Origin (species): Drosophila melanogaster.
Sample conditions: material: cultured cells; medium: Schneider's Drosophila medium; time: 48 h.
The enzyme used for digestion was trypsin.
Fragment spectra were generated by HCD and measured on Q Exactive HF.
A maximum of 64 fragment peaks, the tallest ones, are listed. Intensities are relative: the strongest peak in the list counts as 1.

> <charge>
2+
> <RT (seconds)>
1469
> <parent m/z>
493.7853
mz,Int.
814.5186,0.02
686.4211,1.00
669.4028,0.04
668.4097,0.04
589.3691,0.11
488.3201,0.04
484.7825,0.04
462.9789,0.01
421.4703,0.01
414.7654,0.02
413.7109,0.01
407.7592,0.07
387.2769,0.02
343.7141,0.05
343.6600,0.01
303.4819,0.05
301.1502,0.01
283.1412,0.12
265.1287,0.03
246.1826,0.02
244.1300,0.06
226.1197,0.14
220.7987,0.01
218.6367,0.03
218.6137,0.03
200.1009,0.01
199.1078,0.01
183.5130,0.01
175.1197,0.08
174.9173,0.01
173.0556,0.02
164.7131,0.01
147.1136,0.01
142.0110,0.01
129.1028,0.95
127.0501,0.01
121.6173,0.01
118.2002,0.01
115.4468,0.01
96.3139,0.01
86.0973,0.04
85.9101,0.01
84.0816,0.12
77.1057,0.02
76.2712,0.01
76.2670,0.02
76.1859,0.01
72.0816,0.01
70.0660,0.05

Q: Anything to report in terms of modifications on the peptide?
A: None to report.

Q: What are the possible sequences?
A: GDKPTTIVR
Est. probability: 99%
Lower-ranked matches: none found

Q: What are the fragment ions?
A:
- 70.07: immonium P
- 72.08: immonium V
- 84.08: immonium K-NH3
- 86.10: immonium L/I
- 173.06: b2
- 175.12: y1
- 199.11: internal PT
- 244.13: internal DK
- 283.14: b3-H2O
- 301.15: b3
- 343.71: y6++
- 387.28: y3
- 407.76: y7++
- 484.78: prec-H2O++
- 488.32: y4
- 589.37: y5
- 668.41: y6-H2O
- 669.40: y6-NH3
- 686.42: y6
- 814.52: y7